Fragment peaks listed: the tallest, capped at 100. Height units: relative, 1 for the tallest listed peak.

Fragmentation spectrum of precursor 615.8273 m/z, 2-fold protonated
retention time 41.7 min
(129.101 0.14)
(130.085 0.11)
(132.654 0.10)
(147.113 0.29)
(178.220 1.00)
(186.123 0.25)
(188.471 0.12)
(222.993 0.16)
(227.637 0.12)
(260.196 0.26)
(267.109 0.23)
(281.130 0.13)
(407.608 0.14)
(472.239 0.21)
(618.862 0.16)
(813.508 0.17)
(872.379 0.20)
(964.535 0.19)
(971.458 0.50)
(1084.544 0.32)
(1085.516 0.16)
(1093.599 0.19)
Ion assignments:
m/z 147.113: y1 +K
m/z 260.196: y2 +L
m/z 964.535: y7
m/z 1093.599: y8 +E
m/z 267.109: b2 +HE
m/z 872.379: b6
m/z 971.458: b7 +V
m/z 1084.544: b8 +L
m/z 129.101: y1-H2O
m/z 130.085: y1-NH3
Leading candidate: HEK(+114.04)FSEVLK
P(correct): 0.99
Mods: a diglycine remnant of ubiquitin on K3
Mass error: -0.3 ppm
Intensity explained: 47%
Backbone bonds with an ion: 5 of 8
Neutral mass: 1229.640 Da

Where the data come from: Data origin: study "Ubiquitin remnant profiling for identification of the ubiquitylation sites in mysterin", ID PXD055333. Material from Homo sapiens was analysed. Sample details: strain: HEK293T; material: cells; genotype: mysterin RING finger mutant (H4014N) overexpression; extract: K-ε-GG ubiquitin remnant peptide enrichment. The digestion used trypsin. Data were collected with HCD fragmentation on Orbitrap Fusion Lumos.